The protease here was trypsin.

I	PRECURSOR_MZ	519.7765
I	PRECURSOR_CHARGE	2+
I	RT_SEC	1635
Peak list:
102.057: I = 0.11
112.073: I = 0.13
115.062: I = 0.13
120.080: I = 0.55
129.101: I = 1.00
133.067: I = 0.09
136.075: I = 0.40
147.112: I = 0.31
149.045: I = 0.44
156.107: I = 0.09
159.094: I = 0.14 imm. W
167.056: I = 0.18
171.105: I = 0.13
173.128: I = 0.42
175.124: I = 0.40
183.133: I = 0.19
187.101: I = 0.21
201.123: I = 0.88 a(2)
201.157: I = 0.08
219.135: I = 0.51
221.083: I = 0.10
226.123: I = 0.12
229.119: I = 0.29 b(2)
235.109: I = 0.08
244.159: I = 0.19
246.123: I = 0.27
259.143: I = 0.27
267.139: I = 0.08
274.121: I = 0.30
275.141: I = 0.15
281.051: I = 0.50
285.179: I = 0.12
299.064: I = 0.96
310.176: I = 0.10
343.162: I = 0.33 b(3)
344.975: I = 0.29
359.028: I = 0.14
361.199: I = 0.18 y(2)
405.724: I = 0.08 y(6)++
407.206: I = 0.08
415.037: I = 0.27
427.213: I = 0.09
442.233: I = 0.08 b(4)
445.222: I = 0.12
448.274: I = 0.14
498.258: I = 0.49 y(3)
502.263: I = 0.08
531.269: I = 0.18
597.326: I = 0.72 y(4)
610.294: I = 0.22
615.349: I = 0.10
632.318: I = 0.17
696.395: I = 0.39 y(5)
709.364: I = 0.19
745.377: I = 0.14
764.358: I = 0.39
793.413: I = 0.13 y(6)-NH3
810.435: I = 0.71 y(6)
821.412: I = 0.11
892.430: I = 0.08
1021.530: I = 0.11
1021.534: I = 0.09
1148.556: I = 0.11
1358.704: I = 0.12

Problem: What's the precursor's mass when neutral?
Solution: 1037.538 Da; that is (m/z − 1.00728) times 2.

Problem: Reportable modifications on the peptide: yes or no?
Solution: None.

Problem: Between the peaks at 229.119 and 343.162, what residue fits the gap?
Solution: It works out to 114.043, which fits asparagine (N) (residue mass 114.043).

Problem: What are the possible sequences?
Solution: DLNVVHWR
How sure: high

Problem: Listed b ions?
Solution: b2, b3 and b4.

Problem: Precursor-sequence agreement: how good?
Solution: Theory gives m/z 519.7776; the error is then -2.1 ppm.

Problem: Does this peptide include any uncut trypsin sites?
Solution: No missed sites.